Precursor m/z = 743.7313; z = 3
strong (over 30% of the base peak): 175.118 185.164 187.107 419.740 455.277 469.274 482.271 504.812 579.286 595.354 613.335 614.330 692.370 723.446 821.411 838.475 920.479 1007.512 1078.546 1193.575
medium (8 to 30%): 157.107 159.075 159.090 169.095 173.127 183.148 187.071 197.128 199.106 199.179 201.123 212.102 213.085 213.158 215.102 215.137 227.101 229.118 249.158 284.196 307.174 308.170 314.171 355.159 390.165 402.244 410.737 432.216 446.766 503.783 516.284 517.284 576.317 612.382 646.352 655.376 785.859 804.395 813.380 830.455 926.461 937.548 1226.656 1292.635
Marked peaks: y1 = 175.12; y3 = 432.22; y4 = 579.29; y5 = 692.37; y6 = 821.41; y7 = 920.48; y8 = 1007.51; y9 = 1078.55; y10 = 1193.58; y11 = 1292.64; b4 = 482.27; b5 = 595.35; b6 = 723.45; b7 = 838.48; b7++ = 419.74; b8 = 937.55; b8++ = 469.27; b10++ = 576.32; y1-H2O = 157.11; b7-H2O++ = 410.74; b12-H2O++ = 646.35; int. AS = 159.08; int. SV-H2O = 169.10; int. DA = 187.07; int. SV = 187.11; int. LD-CO = 201.12; int. DV = 215.10; int. LD = 229.12; int. DVV = 314.17
Proposed sequence: RPLDLKDVVDASVEIFQER [99%]
Modified residues: none
Molecular formula: C98H161N27O32
Calculated mass: 2228.1801 Da
Precursor mass error: -3.6 ppm
Intensity explained: 62%
Backbone bonds with an ion: 14 of 18
Protein match: histidine kinase (NITMOv2_3991, A0A0K2GHE1)
Location: 483-501
Species: Nitrospira moscoviensis

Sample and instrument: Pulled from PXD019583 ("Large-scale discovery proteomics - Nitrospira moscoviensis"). The biological source of the sample is Nitrospira moscoviensis. Recorded for this sample: run type: fraction series; strain: M-1; genome: NZ_CP011801.1; material: cells; medium: NOB mineral salts medium with nitrite; setting: membrane bioreactor, steady state; extract: soluble protein fraction, high pH reversed-phase fractionated; fraction: high pH fraction 6. Digest: trypsin. MS used: Q Exactive.